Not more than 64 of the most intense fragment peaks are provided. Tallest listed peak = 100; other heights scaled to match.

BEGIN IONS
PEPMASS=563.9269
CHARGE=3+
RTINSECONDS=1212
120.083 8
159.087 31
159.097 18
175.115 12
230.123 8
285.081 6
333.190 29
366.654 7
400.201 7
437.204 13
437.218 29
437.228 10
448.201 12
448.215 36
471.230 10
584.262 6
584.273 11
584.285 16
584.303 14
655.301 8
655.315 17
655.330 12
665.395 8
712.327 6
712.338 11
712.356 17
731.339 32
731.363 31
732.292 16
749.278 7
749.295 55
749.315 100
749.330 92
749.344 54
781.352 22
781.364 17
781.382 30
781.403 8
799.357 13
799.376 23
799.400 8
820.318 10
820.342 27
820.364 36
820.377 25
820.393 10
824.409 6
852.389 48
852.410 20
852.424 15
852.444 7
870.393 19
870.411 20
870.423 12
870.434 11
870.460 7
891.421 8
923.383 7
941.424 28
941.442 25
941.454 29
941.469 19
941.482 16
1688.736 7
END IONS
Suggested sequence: DLHAFAGSAAWDDSAR
Confidence in the match: 99%
Alternatives: -
Precursor error: +2.7 ppm
Bonds covered: 11 of 15
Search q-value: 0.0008
Source protein: Protein tyrosine phosphatase receptor type C-associated protein (PTPRCAP, Q14761)
Protein positions: 179-194
Protein's organism: Homo sapiens
Neutral mass: 1688.759 Da
Assigned peaks: [(175.12, "y1 +R"), (333.19, "y3 +SA"), (448.22, "y4 +D"), (749.32, "y6 +WD"), (820.36, "y7 +A"), (891.42, "y8 +A"), (731.34, "y14^2+"), (437.22, "b4"), (584.29, "b5 +F"), (655.32, "b6 +A"), (712.34, "b7 +G"), (799.38, "b8 +S"), (400.20, "b8^2+"), (870.41, "b9 +A"), (941.44, "b10 +A"), (471.23, "b10^2+"), (732.29, "y6-NH3"), (366.65, "y6-NH3^2+"), (437.20, "y8-H2O^2+"), (781.36, "b8-H2O"), (852.41, "b9-H2O"), (749.33, "b15-H2O^2+"), (120.08, "imm. F")]

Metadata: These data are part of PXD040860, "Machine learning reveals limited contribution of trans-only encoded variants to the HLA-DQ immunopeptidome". The sample derives from Homo sapiens. Sample conditions: run type: fraction series; strain: IHW09031; material: HLA-homozygous B lymphoblastoid cells; medium: RPMI with 15% fetal bovine serum and sodium pyruvate; extract: HLA-DQ-bound peptides (SPVL3 antibody affinity eluate); fraction: RP-HPLC fraction 21. Was there a digestion step? No, the peptides were measured without protease treatment. Instrument | TripleTOF 5600.